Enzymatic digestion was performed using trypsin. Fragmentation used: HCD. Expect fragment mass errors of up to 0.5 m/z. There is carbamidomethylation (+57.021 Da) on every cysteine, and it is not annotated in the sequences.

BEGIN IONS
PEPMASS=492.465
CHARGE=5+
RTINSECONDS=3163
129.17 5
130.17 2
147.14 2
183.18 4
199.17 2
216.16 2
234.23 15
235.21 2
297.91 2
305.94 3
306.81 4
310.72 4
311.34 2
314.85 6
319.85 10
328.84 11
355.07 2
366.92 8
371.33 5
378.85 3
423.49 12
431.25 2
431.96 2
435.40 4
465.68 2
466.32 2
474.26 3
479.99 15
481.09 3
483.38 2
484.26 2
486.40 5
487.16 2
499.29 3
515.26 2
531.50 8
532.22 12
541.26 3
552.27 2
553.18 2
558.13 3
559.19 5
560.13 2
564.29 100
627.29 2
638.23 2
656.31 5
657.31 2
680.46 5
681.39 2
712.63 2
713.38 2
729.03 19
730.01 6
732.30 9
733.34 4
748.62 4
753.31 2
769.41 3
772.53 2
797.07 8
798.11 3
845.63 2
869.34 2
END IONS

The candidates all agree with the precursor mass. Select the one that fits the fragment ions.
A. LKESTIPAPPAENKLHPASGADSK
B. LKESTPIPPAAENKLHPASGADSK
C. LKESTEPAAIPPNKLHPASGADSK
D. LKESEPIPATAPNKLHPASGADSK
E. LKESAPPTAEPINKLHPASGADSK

B, LKESTPIPPAAENKLHPASGADSK. b and y ions matched: 14 for A, 20 for B, 10 for C, 11 for D and 9 for E.

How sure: high
Labelled peaks: 147.14 -> y(1) | 234.23 -> y(2) | 319.85 -> b(6)-H2O 2+ | 328.84 -> b(6) 2+ | 371.33 -> b(3) | 531.50 -> y(16) 3+ or a(5) | 541.26 -> b(5)-H2O | 559.19 -> b(5) | 560.13 -> b(5) M+1 | 564.29 -> y(6) | 656.31 -> b(6) | 657.31 -> b(6) M+1 | 732.30 -> y(8) | 733.34 -> y(8) M+1 | 769.41 -> b(7) | 797.07 -> y(16) 2+